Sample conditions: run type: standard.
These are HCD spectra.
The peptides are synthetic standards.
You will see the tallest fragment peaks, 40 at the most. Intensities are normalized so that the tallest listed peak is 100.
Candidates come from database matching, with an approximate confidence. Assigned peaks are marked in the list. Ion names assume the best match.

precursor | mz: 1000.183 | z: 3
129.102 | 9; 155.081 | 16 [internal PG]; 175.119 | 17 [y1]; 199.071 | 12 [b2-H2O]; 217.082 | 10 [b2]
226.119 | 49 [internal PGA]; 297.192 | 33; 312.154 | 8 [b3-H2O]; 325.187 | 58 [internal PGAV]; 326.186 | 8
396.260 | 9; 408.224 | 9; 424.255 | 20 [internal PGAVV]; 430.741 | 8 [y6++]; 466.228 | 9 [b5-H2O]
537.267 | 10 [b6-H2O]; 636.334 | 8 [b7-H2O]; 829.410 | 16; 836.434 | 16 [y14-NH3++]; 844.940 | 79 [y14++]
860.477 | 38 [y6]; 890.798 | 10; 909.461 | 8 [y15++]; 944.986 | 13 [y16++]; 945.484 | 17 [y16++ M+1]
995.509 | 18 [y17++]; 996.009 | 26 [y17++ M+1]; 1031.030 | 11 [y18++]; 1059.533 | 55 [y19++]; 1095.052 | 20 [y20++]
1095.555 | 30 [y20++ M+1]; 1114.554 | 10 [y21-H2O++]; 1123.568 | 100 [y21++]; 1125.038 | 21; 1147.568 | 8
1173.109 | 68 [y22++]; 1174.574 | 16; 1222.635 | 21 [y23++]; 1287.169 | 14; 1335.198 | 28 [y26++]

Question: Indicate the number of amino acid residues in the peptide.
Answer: Length: 29 residues.

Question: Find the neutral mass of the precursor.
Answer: 2997.527 Da; that is (m/z − 1.00728) times 3.

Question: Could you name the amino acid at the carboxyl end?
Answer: The residue is arginine (R).

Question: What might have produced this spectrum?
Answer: ESLPGAVVGAGATAEPPYTALADWTLRER (high)

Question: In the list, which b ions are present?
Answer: b2.

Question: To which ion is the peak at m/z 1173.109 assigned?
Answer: The annotation at m/z 1173.109 is y22++, which stands for the last 22 residues (VGAGATAEPPYTALADWTLRER), charge 2+.

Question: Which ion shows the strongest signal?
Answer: That peak, m/z 1123.568, is y21++: the last 21 residues (GAGATAEPPYTALADWTLRER), charge 2+.

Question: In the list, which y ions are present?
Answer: y1, y6, y14, y15, y16, y17, y18, y19, y20, y21, y22, y23 and y26.